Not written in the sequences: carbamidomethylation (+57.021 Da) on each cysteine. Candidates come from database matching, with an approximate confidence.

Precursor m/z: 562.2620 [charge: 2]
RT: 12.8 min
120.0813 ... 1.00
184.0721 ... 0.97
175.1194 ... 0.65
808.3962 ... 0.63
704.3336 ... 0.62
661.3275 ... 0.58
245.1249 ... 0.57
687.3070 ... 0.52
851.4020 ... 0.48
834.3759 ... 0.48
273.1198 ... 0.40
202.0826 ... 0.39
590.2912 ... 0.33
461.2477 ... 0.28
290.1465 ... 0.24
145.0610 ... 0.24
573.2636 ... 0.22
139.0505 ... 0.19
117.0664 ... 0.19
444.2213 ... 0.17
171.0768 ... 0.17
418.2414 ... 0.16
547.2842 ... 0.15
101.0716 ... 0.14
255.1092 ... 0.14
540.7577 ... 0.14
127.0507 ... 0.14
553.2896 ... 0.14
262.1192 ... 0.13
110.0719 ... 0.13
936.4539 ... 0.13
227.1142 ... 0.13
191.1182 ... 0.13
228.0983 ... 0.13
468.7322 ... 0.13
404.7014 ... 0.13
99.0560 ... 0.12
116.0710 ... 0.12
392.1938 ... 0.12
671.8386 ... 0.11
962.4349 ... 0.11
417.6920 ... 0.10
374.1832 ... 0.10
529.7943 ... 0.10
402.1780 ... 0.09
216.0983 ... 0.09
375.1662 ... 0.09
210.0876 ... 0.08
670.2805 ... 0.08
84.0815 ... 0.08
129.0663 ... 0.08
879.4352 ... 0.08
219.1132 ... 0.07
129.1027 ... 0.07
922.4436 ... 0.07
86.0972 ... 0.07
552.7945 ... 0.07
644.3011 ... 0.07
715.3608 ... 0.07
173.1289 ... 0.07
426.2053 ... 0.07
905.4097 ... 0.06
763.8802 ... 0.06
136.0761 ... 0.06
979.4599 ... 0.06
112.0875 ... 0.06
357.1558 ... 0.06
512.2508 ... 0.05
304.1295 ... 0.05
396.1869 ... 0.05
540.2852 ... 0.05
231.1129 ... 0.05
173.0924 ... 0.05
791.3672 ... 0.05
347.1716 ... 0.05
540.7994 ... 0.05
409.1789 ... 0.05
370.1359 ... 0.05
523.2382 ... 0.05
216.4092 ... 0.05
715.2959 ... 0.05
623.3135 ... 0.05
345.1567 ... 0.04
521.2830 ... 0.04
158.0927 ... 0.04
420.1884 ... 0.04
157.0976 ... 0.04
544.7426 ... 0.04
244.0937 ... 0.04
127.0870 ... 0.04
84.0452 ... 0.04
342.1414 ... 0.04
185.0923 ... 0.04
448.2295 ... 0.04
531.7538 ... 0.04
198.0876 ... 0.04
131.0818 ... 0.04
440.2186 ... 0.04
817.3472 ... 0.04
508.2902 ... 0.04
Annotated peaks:
ion	m/z
y1	175.1194
y2	290.1465
y3	461.2477
y4	590.2912
y5	704.3336
y6	851.4020
y6^2+	426.2053
y7	922.4436
y8	979.4599
b2	145.0610
b3	202.0826
b4	273.1198
b5	420.1884
b8	834.3759
b8^2+	417.6920
y1-NH3	158.0927
y3-NH3	444.2213
y4-NH3	573.2636
y5-NH3	687.3070
y7-NH3	905.4097
y8-NH3	962.4349
b2-H2O	127.0507
b3-H2O	184.0721
b4-H2O	255.1092
b5-H2O	402.1780
b8-NH3	817.3472
b8-NH3^2+	409.1789
a2	117.0664
a4	245.1249
a5	392.1938
int(GA-CO)	101.0716
int(GA)	129.0663
int(AF-CO)	191.1182
int(SGA-H2O)	198.0876
int(SGA)	216.0983
int(AF)	219.1132
int(NE)	244.0937
int(FN)	262.1192
imm E-H2O	84.0452
imm R-NH3	112.0875
imm F	120.0813
Ranked matches:
1. GSGAFNEK(carb)DR	90%
Mods: carbamylation on K8
Mass error: +3.6 ppm
Explained intensity: 63%
Bonds covered: 8 of 9
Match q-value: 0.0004
Observed mass: 1122.509 Da

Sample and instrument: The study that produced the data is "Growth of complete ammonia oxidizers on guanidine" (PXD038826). The sample was sourced from Candidatus Nitrospira inopinata. The protein sample was treated with trypsin for digestion. The fragmentation method was HCD, and the measurements were made on Q Exactive HF.